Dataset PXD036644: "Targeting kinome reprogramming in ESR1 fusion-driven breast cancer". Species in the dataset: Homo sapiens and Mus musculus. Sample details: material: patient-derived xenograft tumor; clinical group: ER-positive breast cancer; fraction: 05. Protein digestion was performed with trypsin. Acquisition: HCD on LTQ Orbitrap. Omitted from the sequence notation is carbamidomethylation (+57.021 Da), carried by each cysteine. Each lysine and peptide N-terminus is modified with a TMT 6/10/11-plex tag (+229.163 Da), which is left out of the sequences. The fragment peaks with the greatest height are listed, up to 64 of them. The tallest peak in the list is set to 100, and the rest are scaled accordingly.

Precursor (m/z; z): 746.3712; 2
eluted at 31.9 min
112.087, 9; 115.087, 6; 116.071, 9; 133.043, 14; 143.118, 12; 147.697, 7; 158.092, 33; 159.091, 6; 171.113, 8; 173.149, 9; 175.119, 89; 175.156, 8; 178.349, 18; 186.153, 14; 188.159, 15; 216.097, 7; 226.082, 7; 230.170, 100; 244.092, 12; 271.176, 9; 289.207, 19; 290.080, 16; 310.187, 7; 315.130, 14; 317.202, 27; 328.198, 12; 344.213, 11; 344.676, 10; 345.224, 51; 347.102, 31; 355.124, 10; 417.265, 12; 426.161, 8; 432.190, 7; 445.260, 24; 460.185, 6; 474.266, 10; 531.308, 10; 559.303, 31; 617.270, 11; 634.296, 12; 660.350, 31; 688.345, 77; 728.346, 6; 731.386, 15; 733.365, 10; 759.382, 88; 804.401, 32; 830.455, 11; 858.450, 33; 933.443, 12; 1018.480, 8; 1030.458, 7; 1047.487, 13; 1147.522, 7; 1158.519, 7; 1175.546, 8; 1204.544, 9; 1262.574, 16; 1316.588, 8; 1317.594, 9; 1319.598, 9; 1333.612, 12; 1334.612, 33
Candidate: SQNEAVCEGLR (99%)
PTMs: only the fixed ones | Elemental formula: C57[13C]4H103N18[15N]O22S | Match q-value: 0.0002 | Source protein: Protein regulator of cytokinesis 1 (PRC1, O43663) | Protein positions: 230-240 | Residues the ladder does not order: none
Assigned peaks:
ion	m/z
imm. R-NH3	112.09
imm. C(cam)	133.04
int AV-CO	143.12
y_1-NH3	158.09
int AV	171.11
y_1	175.12
int NE-CO	216.10
int NE-H2O	226.08
cleaved tag	230.17
int NE	244.09
y_2-NH3	271.18
a_1	289.21
int CE	290.08
int NEA	315.13
b_1	317.20
y_3-NH3	328.20
y_3	345.22
int CEG	347.10
a_2	417.27
b_2	445.26
int EAVC	460.19
y_4	474.27
a_3	531.31
b_3	559.30
y_5-NH3	617.27
y_5	634.30
a_4	660.35
b_4	688.35
a_5	731.39
y_6	733.37
b_5	759.38
y_7	804.40
a_6	830.46
b_6	858.45
y_8	933.44
b_7	1018.48
y_9-NH3	1030.46
y_9	1047.49
b_8	1147.52
y_10-NH3	1158.52
y_10	1175.55
b_9	1204.54